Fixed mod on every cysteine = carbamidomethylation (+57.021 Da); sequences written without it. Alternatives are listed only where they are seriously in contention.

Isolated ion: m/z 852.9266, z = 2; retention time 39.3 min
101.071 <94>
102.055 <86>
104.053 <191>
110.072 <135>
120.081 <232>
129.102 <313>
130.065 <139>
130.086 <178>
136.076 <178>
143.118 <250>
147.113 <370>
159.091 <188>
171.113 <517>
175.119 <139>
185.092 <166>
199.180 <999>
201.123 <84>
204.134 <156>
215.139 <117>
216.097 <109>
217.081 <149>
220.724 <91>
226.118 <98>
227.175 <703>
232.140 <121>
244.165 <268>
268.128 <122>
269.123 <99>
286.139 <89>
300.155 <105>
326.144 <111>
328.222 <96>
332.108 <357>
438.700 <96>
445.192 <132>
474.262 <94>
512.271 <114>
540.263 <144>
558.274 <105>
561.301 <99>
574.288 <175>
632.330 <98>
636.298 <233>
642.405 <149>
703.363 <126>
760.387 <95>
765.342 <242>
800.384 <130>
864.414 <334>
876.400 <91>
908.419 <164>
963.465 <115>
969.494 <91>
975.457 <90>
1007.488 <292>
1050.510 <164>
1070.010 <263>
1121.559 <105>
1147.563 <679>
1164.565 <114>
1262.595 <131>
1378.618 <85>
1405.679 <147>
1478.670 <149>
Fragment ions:
  102.055 imm E
  129.102 y1-H2O
  130.086 y1-NH3
  147.113 y1
  199.180 a2
  227.175 b2
  328.222 b3
  332.108 internal-TDD
  445.192 internal-LTDD
  512.271 internal-PSVVE
  540.263 b5-H2O
  558.274 b5
  574.288 y10^2+
  636.298 y5
  765.342 y6
  864.414 y7
  963.465 y8
  1050.510 y9
  1147.563 y10
  1262.595 y11
  1478.670 y13
Call: LLTDDPSVVESCLEK [secure]
Formula: C72H121N17O28S; Calculated monoisotopic mass: 1703.8288 Da; Error: +5.8 ppm; Matched intensity: 48%; Bond coverage: 10 of 14; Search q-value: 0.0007; Order not fixed by the main ion series: S11-E14

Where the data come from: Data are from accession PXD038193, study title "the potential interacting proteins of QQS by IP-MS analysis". The sample under study is from Arabidopsis thaliana. Sample details: material: anthers; time: flower stage 12-15; genotype: QQS overexpression (35S:QQS-Flag); extract: anti-FLAG immunoprecipitation. Peptides were produced with trypsin as the protease. Acquisition details: instrument LTQ, fragmentation HCD.